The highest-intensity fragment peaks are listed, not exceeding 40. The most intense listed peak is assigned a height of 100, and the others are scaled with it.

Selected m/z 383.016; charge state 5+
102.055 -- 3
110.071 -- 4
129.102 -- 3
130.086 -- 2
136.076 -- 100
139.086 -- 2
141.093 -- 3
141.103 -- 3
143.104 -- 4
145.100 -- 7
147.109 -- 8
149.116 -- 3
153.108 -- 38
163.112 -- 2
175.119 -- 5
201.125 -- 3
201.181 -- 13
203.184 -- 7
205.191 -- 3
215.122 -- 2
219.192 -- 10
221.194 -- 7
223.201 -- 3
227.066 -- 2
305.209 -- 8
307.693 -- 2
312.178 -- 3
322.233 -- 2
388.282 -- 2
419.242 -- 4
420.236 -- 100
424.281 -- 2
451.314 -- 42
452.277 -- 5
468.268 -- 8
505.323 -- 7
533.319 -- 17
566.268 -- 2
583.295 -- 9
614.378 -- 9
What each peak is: 583.295 y5; 468.268 y4; 175.119 y1; 452.277 b1; 110.071 imm H; 102.055 imm E; 312.178 y2; 424.281 a1; 566.268 y5-NH3
Interpretation: (itraq8)-FVEDTK(itraq8)N(deam)GVHR
ID confidence: likely, 80%
Other possibilities: anything else, unlikely, 20%

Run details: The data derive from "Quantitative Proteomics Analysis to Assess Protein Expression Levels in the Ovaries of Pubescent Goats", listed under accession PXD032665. The sample was taken from Capra hircus. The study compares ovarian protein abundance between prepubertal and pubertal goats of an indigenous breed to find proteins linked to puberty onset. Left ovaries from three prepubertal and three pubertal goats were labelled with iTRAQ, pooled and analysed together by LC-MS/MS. The sample: strain: Anhui white goat; material: ovary; itraq mix: prepubertal and pubertal ovaries. Proteins were digested with trypsin. Tandem mass spectra were obtained on Q Exactive HF.